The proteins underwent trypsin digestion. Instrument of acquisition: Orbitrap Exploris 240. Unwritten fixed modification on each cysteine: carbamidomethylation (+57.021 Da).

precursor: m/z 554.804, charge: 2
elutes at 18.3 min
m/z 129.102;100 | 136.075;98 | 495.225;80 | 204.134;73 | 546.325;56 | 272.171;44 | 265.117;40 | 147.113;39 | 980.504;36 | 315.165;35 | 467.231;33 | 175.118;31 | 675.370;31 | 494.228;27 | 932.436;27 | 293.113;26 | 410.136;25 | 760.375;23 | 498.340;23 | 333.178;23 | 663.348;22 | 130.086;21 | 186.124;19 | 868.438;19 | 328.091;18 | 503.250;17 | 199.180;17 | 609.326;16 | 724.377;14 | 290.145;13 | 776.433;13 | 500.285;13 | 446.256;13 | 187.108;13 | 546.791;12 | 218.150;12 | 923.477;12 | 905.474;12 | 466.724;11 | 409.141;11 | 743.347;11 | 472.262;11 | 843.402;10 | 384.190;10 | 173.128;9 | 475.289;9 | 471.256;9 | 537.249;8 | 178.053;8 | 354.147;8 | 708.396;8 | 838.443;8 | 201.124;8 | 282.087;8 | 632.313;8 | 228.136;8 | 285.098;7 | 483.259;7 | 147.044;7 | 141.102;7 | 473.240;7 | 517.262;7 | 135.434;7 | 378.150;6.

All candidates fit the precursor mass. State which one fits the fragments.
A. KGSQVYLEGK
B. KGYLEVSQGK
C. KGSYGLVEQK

A

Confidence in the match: 0.99
Peak identities:
y1-H2O: 129.102
y1-NH3: 130.086
imm Y: 136.075
y1: 147.113
b2: 186.124
y2-NH3: 187.108
y2: 204.134
y3-H2O: 315.165
y3: 333.178
b4-NH3: 384.190
y4: 446.256
b9-NH3²⁺: 473.240
b5-NH3: 483.259
b5: 500.285
y5: 609.326
b6: 663.348
y6: 708.396
b7: 776.433
b8: 905.474
y8: 923.477
y9: 980.504